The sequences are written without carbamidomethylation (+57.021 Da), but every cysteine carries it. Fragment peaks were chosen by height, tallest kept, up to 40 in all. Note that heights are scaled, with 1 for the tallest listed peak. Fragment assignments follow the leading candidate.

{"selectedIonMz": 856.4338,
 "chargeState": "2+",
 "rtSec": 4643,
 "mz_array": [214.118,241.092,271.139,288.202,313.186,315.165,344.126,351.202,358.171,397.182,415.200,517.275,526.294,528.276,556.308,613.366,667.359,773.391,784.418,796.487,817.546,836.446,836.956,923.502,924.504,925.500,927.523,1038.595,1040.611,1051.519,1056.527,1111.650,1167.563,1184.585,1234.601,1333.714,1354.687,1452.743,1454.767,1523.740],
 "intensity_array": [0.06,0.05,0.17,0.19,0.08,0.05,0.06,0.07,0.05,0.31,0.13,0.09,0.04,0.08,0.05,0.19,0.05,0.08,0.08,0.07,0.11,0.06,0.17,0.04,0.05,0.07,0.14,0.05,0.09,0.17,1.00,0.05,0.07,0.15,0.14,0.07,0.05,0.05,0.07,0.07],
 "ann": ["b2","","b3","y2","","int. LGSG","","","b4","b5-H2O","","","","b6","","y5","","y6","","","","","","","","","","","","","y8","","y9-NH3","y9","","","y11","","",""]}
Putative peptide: [Carbamyl]-GLGSGLQPWCPLDLR, probability 0.99
Precursor error: +1.1 ppm; Source protein: Condensin-2 complex subunit D3 (NCAPD3, P42695); Residues: 6-20; Species: Homo sapiens; Order not shown by the fragments: G1-L2, G5-L6, P8-W9, P11-D13, L14-R15

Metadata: The sample was sourced from Homo sapiens. Conditions of this sample: strain: BT-474; material: cultured breast cancer cells; extract: full proteome, hydrophilic strong anion exchange fractionation; fraction: 6. The digestion used trypsin. Ion dissociation was performed by HCD.